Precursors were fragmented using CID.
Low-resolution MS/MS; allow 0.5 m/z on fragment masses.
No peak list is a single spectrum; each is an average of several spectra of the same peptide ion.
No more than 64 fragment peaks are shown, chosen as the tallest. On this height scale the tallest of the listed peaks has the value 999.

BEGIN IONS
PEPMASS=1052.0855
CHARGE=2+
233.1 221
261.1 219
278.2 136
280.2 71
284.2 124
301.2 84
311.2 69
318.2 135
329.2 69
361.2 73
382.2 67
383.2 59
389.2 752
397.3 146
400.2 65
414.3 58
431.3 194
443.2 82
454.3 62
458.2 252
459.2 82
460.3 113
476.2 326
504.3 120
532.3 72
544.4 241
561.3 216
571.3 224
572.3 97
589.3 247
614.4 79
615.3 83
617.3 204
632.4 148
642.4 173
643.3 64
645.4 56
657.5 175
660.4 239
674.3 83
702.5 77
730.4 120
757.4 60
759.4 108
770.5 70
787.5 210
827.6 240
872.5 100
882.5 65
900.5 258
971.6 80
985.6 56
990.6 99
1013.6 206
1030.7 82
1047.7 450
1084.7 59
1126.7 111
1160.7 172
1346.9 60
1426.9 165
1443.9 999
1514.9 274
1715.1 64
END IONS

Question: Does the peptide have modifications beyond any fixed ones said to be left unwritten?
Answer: Nope.

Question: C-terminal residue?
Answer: K, lysine.

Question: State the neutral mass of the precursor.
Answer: 2102.156 Da, which is the difference m/z − 1.00728 multiplied by 2.

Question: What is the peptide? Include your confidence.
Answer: PYQSLAPWIGYGLLLLNGK
ID confidence: very high

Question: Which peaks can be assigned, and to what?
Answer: 318.2 -> y3; 431.3 -> y4; 544.4 -> y5; 657.5 -> y6; 770.5 -> y7; 827.6 -> y8; 990.6 -> y9; 1047.7 -> y10; 1160.7 -> y11; 1346.9 -> y12; 1443.9 -> y13; 1514.9 -> y14; 1715.1 -> y16; 261.1 -> b2; 389.2 -> b3; 476.2 -> b4; 589.3 -> b5; 660.4 -> b6; 757.4 -> b7; 301.2 -> y3-NH3; 414.3 -> y4-NH3; 1030.7 -> y10-NH3; 1426.9 -> y13-NH3; 458.2 -> b4-H2O; 571.3 -> b5-H2O; 642.4 -> b6-H2O; 233.1 -> a2; 361.2 -> a3; 561.3 -> a5; 632.4 -> a6

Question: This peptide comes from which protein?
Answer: Cytochrome P450 4A2 (Cyp4a2, P20816), residues 113 to 131.

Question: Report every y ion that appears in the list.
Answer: y3, y4, y5, y6, y7, y8, y9, y10, y11, y12, y13, y14 and y16.